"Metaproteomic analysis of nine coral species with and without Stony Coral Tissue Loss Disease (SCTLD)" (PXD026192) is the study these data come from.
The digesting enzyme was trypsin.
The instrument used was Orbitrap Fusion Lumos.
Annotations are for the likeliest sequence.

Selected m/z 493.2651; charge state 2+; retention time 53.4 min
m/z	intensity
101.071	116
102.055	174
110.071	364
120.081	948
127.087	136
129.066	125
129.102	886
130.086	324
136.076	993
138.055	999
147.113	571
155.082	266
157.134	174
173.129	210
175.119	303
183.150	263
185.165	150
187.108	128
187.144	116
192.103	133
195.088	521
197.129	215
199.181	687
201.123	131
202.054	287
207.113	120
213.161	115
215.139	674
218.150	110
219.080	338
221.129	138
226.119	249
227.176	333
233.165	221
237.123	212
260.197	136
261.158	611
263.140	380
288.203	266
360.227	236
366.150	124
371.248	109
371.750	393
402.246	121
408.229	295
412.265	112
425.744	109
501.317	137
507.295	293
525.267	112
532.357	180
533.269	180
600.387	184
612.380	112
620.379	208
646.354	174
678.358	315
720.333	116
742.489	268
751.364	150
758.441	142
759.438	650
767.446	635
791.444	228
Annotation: [(120.081, "immonium F"), (129.102, "y(1)-18"), (130.086, "y(1)-17"), (147.113, "y(1)"), (155.082, "b(2)-64"), (219.080, "b(2)"), (261.158, "y(2)"), (360.227, "y(3)"), (366.150, "b(3)"), (408.229, "internal FLF"), (507.295, "y(4)"), (620.379, "y(5)"), (767.446, "y(6)")]
Ranking:
1. AM(ox)FLFVNK: high
Mods: oxidation on M2
Chemical formula: C47H72N10O11S
Precursor error: +5.4 ppm
Residues whose order the peaks leave open: A1-M2